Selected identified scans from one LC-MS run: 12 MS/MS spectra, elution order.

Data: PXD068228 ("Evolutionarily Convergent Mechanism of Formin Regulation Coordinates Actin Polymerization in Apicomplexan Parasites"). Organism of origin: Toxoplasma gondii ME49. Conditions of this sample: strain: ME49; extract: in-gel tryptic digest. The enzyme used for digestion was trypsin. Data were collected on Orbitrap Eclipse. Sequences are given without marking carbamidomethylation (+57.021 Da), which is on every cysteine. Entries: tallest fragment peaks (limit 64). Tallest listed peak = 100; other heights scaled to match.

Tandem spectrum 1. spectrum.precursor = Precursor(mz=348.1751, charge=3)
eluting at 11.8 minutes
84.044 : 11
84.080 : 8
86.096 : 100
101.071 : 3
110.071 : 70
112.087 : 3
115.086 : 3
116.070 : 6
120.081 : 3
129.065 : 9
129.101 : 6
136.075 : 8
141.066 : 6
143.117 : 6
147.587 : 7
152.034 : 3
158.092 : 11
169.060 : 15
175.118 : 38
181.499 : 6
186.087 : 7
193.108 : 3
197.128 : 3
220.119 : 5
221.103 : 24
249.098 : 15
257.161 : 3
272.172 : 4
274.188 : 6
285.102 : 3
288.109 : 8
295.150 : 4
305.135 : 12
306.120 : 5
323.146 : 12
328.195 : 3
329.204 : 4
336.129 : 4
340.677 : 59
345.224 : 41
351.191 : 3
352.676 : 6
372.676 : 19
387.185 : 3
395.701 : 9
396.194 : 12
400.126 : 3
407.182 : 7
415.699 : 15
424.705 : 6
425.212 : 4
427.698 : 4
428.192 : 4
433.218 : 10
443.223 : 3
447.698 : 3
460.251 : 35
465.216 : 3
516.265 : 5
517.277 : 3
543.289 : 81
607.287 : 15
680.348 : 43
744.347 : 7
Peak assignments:
175.118: y1
274.188: y2
345.224: y3
460.251: y4
607.287: y5
744.347: y6
372.676: y6++
465.216: y8++
158.092: y1-NH3
257.161: y2-NH3
328.195: y3-NH3
443.223: y4-NH3
543.289: y5-CH4SO
680.348: y6-CH4SO
340.677: y6-CH4SO++
427.698: y7-H2O++
428.192: y7-NH3++
433.218: y8-CH4SO++
143.117: a2
186.087: int. GQ
285.102: int. HM[Oxidation]
323.146: int. GQH
400.126: int. HM[Oxidation]D
84.044: imm(Q-NH3)
86.096: imm(L/I)
101.071: imm(Q)
110.071: imm(H)
112.087: imm(R-NH3)
Possible sequences: {"LGQHM[Oxidation]DAVR": "99%"}

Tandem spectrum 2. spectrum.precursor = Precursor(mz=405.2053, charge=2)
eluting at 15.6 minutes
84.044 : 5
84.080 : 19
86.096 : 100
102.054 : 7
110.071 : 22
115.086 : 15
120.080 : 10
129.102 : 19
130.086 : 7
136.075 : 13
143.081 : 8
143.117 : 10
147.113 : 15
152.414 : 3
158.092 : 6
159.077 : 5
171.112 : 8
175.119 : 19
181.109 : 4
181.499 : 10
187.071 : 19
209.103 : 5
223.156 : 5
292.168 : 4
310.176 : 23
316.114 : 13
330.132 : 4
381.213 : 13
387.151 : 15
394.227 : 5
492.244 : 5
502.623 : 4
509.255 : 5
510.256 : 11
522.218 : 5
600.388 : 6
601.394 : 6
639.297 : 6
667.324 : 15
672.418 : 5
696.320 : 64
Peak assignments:
147.113: y1
310.176: y2
381.213: y3
510.256: y4
639.297: y5
696.320: y6
171.112: b2
129.102: y1-H2O
130.086: y1-NH3
492.244: y4-H2O
143.117: a2
159.077: int. GE-CO
187.071: int. GE
316.114: int. GEE
330.132: int. EEA
387.151: int. GEEA
84.044: imm(E-H2O)
84.080: imm(K-NH3)
86.096: imm(L/I)
102.054: imm(E)
136.075: imm(Y)
Possible sequences: {"LGEEAYK": "99%"}

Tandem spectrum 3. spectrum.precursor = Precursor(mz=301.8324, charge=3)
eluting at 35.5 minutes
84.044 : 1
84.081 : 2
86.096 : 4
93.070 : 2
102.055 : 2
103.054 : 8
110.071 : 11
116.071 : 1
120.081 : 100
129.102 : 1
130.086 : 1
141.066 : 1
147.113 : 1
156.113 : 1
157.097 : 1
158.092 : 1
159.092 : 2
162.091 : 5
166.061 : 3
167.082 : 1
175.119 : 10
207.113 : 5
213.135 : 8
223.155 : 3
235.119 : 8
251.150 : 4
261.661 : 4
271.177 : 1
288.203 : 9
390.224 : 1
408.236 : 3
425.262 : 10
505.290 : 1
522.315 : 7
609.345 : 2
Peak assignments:
175.119: y1
288.203: y2
425.262: y3
213.135: y3++
522.315: y4
261.661: y4++
609.345: y5
158.092: y1-NH3
271.177: y2-NH3
408.236: y3-NH3
505.290: y4-NH3
223.155: int. HL-CO
235.119: int. PH
251.150: int. HL
86.096: imm(L/I)
110.071: imm(H)
120.081: imm(F)
Possible sequences: {"FFSPHLR": "99%"}

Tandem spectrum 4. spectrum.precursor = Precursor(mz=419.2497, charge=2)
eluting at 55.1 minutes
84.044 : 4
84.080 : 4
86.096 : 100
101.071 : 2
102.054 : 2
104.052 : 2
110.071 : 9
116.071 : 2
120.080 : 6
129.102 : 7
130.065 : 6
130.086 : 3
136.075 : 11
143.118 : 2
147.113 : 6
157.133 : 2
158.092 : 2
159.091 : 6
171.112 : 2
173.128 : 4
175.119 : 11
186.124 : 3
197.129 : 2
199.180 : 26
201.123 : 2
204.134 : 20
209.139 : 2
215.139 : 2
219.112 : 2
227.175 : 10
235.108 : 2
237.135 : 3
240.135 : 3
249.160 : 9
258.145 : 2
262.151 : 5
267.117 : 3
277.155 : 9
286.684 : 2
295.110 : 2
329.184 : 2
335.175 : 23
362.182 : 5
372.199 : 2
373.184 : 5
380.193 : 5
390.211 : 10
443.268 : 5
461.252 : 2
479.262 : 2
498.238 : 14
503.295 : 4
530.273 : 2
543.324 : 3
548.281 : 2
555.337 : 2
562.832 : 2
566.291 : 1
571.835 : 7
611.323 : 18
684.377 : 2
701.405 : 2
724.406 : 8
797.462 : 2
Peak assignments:
147.113: y1
204.134: y2
335.175: y3
498.238: y4
611.323: y5
724.406: y6
227.175: b2
129.102: y1-H2O
130.086: y1-NH3
186.124: y2-H2O
199.180: a2
249.160: int. LY-CO
267.117: int. YM-CO
277.155: int. LY
295.110: int. YM
84.080: imm(K-NH3)
86.096: imm(L/I)
104.052: imm(M)
136.075: imm(Y)
Possible sequences: {"ILLYMGK": "99%"}

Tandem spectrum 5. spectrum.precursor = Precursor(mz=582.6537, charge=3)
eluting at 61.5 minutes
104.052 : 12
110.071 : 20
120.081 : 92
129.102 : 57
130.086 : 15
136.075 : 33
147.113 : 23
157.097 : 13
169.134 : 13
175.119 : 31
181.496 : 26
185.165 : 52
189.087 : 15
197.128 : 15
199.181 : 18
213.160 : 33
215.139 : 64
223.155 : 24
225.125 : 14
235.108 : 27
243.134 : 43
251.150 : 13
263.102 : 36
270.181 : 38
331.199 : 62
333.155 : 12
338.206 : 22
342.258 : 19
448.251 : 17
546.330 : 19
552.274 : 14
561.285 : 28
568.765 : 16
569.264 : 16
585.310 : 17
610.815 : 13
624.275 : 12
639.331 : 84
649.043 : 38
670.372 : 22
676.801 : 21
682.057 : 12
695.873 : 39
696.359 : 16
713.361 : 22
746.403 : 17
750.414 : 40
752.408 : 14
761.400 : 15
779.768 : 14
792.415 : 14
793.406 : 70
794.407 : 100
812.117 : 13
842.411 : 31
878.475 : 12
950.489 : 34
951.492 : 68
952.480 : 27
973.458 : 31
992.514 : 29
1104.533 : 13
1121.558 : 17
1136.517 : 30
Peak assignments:
147.113: y1
331.199: y3
546.330: y5
750.414: y7
878.475: y8
992.514: y9
1121.558: y10
561.285: y10++
610.815: y11++
639.331: y12++
695.873: y13++
752.408: y14++
243.134: b2
129.102: y1-H2O
130.086: y1-NH3
157.097: y3-H2O++
1104.533: y10-NH3
552.274: y10-H2O++
225.125: b2-H2O
338.206: b3-H2O
215.139: a2
270.181: int. LGV
333.155: int. QGF
120.081: imm(F)
Possible sequences: {"ELLLGVENQGFSKPSK": "99%"}
Likely also present: FDMSEYMEQHSVSR, charge 3, m/z 582.58; its peaks: y1 175.119, b2 263.102, y4 448.251, y5 585.310, y7 842.411, y8 973.458, y9 1136.517

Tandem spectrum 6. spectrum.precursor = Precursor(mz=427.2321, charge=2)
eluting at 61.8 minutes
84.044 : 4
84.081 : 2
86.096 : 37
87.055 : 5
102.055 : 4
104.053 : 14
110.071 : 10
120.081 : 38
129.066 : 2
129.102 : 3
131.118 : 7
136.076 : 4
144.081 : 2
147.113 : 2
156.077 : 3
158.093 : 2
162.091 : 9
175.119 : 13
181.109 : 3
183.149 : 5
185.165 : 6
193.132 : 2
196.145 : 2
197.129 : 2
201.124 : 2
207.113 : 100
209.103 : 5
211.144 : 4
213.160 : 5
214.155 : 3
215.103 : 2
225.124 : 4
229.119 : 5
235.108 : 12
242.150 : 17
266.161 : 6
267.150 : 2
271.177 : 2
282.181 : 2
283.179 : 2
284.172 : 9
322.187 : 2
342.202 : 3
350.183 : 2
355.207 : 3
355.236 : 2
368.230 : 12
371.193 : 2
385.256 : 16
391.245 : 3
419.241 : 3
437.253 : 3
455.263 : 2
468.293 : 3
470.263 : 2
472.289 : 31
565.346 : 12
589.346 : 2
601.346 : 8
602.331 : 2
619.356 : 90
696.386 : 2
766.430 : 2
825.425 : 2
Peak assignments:
175.119: y1
385.256: y3
472.289: y4
619.356: y5
766.430: y6
235.108: b2
158.093: y1-NH3
271.177: y2-NH3
368.230: y3-NH3
455.263: y4-NH3
601.346: y5-H2O
602.331: y5-NH3
207.113: a2
183.149: int. PL-CO
211.144: int. PL
86.096: imm(L/I)
120.081: imm(F)
Possible sequences: {"SFFSPLR": "99%"}

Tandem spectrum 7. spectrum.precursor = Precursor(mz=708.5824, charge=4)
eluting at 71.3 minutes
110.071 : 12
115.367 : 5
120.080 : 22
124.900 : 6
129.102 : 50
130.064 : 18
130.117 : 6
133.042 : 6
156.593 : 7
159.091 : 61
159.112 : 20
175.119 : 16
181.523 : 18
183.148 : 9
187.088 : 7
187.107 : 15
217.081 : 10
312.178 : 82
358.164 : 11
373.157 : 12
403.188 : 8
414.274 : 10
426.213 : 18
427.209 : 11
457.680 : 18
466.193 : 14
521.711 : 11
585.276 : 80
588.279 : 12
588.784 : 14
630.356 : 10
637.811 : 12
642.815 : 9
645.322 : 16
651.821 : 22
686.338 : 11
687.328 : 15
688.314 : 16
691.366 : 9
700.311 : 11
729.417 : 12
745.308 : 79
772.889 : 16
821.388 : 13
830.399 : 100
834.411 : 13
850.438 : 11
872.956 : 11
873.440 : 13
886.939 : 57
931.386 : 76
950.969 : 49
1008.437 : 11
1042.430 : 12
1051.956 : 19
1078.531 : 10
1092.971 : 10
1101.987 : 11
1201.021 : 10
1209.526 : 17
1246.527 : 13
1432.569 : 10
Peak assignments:
175.119: y1
312.178: y2
156.593: y2++
427.209: y3
585.276: y5
745.308: y6
373.157: y6++
931.386: y7
466.193: y7++
1008.437: y16++
1051.956: y17++
1209.526: y20++
414.274: b4
729.417: b7
651.821: b12++
772.889: b14++
830.399: b15++
886.939: b16++
950.969: b17++
457.680: y7-NH3++
1042.430: y8-NH3
521.711: y8-NH3++
1092.971: y18-NH3++
1201.021: y20-NH3++
642.815: b12-H2O++
821.388: b15-H2O++
159.112: int. VS-CO
187.107: int. VS
217.081: int. SE
358.164: int. IED
110.071: imm(H)
120.080: imm(F)
133.042: imm(C(cam))
159.091: imm(W)
Possible sequences: {"KVSVSEVSFDSHIEDIQWCGTDHR": "99%"}

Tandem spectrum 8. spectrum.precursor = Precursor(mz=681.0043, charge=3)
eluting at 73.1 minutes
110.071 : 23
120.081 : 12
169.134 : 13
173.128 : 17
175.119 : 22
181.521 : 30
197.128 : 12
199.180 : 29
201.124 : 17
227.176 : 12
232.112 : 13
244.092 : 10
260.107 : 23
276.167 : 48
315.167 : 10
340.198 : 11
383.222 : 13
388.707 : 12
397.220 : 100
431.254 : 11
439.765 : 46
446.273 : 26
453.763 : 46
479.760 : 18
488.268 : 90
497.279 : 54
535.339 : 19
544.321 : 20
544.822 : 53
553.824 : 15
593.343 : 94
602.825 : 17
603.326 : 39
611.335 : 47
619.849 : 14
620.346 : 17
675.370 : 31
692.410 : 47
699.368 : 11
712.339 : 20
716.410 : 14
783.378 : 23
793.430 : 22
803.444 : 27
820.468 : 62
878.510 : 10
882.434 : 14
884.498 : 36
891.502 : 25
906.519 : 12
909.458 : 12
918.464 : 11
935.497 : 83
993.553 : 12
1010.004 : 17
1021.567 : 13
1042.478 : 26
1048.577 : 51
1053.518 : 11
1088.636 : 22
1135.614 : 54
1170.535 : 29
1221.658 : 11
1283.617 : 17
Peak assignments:
175.119: y1
276.167: y2
712.339: y6
783.378: y7
1042.478: y9
1170.535: y10
1283.617: y11
260.107: b2
232.112: a2
110.071: imm(H)
Possible sequences: {"VCNSLALLQCVASHPDTR": "90%"}

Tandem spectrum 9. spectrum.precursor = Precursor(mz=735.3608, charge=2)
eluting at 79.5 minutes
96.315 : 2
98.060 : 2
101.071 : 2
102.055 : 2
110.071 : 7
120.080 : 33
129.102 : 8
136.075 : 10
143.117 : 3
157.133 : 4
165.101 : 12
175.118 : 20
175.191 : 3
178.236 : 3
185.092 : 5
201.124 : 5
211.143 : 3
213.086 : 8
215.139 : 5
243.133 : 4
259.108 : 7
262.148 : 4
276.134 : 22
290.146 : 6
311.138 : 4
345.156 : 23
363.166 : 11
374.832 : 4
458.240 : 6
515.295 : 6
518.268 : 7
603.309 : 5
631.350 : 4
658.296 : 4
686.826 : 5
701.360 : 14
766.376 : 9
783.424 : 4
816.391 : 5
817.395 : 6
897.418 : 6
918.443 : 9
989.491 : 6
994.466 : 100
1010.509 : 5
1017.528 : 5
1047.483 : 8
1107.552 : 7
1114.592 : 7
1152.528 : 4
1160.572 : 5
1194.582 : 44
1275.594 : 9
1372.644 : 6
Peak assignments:
175.118: y1
290.146: y2
603.309: y5
766.376: y6
897.418: y7
994.466: y8
1107.552: y9
1194.582: y10
276.134: b2
363.166: b3
259.108: b2-NH3
345.156: b3-H2O
458.240: b4-H2O
201.124: int. SL
211.143: int. LP
215.139: int. LE-CO
243.133: int. LE
101.071: imm(Q)
102.055: imm(E)
120.080: imm(F)
136.075: imm(Y)
Possible sequences: {"FQSLPMYALEDR": "99%"}

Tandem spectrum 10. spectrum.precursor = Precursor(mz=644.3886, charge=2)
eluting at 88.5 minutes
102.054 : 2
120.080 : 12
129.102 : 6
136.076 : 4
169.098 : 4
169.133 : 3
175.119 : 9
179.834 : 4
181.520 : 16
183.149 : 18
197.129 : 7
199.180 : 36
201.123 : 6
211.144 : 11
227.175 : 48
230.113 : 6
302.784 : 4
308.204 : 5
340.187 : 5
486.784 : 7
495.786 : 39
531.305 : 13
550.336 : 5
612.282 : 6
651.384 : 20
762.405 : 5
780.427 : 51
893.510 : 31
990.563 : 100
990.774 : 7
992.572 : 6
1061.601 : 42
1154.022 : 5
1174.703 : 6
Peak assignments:
175.119: y1
550.336: y4
651.384: y5
780.427: y6
893.510: y7
990.563: y8
495.786: y8++
1061.601: y9
531.305: y9++
227.175: b2
486.784: y8-H2O++
199.180: a2
169.098: int. AP
183.149: int. PI-CO
211.144: int. PI
340.187: int. PIE
102.054: imm(E)
136.076: imm(Y)
Possible sequences: {"LLAPIETLVYR": "99%"}

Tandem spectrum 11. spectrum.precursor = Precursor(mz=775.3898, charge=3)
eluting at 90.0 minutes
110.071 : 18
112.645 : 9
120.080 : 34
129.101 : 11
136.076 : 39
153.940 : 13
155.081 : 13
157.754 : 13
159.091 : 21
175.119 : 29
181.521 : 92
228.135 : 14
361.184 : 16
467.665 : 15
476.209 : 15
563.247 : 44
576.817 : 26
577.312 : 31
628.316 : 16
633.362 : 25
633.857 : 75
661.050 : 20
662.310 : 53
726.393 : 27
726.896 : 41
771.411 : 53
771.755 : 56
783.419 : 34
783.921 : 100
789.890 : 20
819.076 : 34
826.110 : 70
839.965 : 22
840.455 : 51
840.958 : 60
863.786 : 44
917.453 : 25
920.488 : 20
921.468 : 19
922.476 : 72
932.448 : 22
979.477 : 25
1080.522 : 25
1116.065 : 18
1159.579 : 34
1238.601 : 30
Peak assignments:
175.119: y1
361.184: y3
476.209: y4
563.247: y5
662.310: y6
922.476: y8
1080.522: y10
1238.601: y12
789.890: y16-H2O++
120.080: imm(F)
Possible sequences: {"GSPAVSASASSLASASAFLVSDGER": "90%"}

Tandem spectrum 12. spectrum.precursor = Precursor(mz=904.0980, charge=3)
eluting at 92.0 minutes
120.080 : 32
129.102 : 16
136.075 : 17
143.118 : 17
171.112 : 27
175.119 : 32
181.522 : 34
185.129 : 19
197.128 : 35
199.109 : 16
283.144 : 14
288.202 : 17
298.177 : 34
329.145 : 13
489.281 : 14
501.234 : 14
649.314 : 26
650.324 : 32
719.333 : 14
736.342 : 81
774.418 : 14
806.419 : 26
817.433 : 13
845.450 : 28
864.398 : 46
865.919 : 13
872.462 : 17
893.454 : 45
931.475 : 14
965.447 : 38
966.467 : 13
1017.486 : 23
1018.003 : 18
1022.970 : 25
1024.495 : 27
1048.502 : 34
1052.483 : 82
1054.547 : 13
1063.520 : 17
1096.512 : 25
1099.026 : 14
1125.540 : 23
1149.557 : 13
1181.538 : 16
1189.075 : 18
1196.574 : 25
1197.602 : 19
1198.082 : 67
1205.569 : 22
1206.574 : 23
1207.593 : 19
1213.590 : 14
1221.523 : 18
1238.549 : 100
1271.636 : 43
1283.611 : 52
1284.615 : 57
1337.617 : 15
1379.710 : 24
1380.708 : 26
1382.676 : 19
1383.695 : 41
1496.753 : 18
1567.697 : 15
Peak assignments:
175.119: y1
288.202: y2
489.281: y4
649.314: y5
736.342: y6
864.398: y7
965.447: y8
1052.483: y9
1181.538: y10
1238.549: y11
1337.617: y12
171.112: b2
774.418: b9
845.450: b10
1221.523: y11-NH3
143.118: a2
120.080: imm(F)
Possible sequences: {"GIFGSAVAAALGQDDVGESTQSCNSLR": "99%"}